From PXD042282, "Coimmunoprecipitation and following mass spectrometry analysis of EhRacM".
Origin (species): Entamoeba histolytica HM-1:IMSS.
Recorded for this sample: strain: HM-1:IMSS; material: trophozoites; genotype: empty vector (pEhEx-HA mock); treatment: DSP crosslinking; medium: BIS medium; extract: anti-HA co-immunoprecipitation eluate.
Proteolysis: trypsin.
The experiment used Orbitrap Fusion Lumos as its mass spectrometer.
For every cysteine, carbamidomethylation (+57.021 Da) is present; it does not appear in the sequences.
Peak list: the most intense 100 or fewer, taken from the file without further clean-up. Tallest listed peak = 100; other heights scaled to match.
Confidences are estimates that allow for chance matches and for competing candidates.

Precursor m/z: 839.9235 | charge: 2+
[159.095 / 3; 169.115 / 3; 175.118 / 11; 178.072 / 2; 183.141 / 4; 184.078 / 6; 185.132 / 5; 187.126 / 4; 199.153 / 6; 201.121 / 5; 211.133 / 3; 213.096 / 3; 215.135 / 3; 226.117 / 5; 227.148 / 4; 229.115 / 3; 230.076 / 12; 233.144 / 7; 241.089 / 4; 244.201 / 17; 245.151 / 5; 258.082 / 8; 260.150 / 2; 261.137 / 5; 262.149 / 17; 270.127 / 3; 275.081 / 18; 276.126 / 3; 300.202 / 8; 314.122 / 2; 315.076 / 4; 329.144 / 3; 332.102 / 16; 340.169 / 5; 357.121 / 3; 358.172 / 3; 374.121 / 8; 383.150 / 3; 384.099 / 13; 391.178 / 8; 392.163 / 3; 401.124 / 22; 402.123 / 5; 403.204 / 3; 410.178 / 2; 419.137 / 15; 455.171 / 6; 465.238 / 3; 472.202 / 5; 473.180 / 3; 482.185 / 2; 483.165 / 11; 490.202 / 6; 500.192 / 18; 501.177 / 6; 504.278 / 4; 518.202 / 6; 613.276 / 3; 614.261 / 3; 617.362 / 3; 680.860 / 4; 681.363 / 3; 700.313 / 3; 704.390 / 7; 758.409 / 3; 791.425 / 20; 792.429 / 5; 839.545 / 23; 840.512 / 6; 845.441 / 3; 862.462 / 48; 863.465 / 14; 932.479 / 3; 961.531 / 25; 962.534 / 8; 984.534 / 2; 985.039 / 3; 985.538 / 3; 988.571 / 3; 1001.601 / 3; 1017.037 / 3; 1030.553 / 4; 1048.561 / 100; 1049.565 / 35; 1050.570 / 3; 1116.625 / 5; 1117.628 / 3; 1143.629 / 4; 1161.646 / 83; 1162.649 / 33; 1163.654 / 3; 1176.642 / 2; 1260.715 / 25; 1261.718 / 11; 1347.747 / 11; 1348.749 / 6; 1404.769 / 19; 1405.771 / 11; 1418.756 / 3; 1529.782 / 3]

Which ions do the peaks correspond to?
175.118 y(1)
262.149 y(2)
504.278 y(4)
617.362 y(5)
704.390 y(6)
791.425 y(7)
862.462 y(8)
961.531 y(9)
1048.561 y(10)
1161.646 y(11)
1260.715 y(12)
1347.747 y(13)
1404.769 y(14)
275.081 b(2)
332.102 b(3)
419.137 b(4)
518.202 b(5)
845.441 y(8)-NH3
1030.553 y(10)-H2O
1143.629 y(11)-H2O
315.076 b(3)-NH3
401.124 b(4)-H2O
500.192 b(5)-H2O
501.177 b(5)-NH3
613.276 b(6)-H2O
614.261 b(6)-NH3
700.313 b(7)-H2O
358.172 NGSV internal
402.123 b(4)-H2O M+1
792.429 y(7) M+1
863.465 y(8) M+1
962.534 y(9) M+1
1049.565 y(10) M+1
1050.570 y(10) M+2
1162.649 y(11) M+1
1163.654 y(11) M+2
1261.718 y(12) M+1
1348.749 y(13) M+1
1405.771 y(14) M+1

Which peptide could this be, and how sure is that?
{"CNGSVISVASSLLESR": 0.99}

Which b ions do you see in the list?
b2, b3, b4 and b5.

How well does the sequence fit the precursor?
Calculation gives m/z 839.9251, hence an error of -1.9 ppm.

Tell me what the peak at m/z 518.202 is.
At m/z 518.202: b(5), corresponding to the first 5 residues (CNGSV), charge 1+.